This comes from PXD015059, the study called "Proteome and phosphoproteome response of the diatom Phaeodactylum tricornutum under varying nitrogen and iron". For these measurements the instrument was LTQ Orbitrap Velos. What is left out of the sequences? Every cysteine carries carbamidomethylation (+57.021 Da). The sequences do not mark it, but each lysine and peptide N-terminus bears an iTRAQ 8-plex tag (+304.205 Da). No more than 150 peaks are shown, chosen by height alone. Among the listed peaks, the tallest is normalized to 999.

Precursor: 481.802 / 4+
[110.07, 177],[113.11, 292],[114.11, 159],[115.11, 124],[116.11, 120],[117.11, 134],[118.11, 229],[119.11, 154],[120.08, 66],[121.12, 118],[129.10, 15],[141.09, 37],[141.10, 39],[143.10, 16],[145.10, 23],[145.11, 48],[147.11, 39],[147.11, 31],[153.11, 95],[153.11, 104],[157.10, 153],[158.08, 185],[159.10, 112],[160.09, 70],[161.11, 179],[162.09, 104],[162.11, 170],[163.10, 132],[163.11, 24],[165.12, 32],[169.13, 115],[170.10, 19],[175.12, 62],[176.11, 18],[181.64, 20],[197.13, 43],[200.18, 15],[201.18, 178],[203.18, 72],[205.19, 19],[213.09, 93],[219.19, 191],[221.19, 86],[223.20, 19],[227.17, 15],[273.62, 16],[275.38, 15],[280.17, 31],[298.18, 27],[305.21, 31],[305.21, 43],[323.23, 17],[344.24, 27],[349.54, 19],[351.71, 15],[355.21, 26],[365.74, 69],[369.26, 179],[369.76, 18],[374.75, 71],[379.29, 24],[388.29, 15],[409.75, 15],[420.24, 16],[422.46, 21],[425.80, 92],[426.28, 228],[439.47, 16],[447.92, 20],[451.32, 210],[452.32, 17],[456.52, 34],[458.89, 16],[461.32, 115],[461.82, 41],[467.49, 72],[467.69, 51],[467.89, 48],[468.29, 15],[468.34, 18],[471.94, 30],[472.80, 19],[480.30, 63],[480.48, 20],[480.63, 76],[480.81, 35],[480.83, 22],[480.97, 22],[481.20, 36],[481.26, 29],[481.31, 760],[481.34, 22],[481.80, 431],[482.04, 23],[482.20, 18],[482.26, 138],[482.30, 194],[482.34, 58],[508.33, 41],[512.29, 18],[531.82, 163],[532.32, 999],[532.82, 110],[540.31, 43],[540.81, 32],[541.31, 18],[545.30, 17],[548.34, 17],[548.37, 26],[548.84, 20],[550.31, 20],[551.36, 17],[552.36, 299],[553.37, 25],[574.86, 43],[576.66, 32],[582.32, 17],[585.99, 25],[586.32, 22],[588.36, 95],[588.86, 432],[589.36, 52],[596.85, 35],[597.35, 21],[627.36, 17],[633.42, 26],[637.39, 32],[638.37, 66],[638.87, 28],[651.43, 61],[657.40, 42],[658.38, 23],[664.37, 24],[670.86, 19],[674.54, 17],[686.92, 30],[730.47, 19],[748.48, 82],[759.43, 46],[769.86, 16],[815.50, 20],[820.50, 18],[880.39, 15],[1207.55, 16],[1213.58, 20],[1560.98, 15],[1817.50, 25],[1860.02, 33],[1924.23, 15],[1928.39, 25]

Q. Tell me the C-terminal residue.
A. Residue: lysine (K).

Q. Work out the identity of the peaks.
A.
113.11,tag reporter
114.11,tag reporter
115.11,tag reporter
116.11,tag reporter
117.11,tag reporter
118.11,tag reporter
119.11,tag reporter
121.12,tag reporter
280.17,int PVT-H2O
298.18,int PVT
305.21,whole tag
365.74,y4-H2O++
369.26,b1++
369.76,b1++ 13C
374.75,y4++
426.28,b2++
451.32,y1
452.32,y1 13C
481.80,prec++++
532.32,b4++
532.82,b4++ 13C
552.36,y2
553.37,y2 13C
588.86,b5++
589.36,b5++ 13C
633.42,y3-H2O
637.39,b6++
651.43,y3
686.92,b7++
730.47,y4-H2O
748.48,y4

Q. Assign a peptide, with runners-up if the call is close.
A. KNPDLPVTK
Confidence in the match: 99%
Lower-ranked matches: none in contention

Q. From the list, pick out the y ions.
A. y1, y2, y3 and y4.